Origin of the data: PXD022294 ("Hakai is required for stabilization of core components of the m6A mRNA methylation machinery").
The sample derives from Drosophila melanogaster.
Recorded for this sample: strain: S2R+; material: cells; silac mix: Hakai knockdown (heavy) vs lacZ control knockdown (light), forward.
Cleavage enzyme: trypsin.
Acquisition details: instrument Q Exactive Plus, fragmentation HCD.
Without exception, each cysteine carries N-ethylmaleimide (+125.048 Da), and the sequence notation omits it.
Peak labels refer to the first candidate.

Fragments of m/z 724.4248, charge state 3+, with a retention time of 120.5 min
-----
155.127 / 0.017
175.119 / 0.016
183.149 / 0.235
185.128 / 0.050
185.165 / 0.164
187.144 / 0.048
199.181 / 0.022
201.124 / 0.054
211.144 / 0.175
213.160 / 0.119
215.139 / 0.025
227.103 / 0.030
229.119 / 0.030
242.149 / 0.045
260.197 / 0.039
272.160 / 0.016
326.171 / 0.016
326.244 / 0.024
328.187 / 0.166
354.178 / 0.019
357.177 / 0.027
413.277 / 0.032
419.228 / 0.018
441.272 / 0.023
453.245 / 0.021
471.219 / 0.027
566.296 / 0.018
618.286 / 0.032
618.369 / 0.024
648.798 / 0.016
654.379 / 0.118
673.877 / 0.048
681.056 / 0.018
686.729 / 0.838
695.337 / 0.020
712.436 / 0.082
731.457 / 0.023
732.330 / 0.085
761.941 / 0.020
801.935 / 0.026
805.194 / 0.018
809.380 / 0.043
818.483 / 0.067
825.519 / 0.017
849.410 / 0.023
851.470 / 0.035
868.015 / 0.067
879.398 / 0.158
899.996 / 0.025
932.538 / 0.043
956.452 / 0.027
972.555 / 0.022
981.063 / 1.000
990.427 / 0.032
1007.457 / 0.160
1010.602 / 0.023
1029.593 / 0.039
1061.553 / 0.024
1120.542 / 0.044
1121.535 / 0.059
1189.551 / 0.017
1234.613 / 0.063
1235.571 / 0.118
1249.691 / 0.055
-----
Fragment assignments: 981.063 is y17^2+, 686.729 is y18^3+, 183.149 is a2, 211.144 is b2, 654.379 is y17^3+, 712.436 is y6, 818.483 is y14^2+, 868.015 is y15^2+, 673.877 is b12^2+, 932.538 is y16^2+, 260.197 is y2, 1029.593 is y18^2+, 1010.602 is y9, 972.555 is y17-17^2+, 453.245 is int. PQQV, 761.941 is y13^2+, 354.178 is int. PQQ, 419.228 is b4-18, 825.519 is y7, 326.171 is int. PEV
Assignment: LPPEVINRIEGQLPQQVIK
Reliability: confident
Runners-up: -
PTMs: none
Elemental formula: C98H167N27O28
Matched intensity: 58%
Backbone bonds with an ion: 10 of 18
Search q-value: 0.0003
Species: Drosophila melanogaster
Neutral mass: 2170.253 Da
Order not shown by the fragments: N7-E10, G11-Q12, P14-V17, I18-K19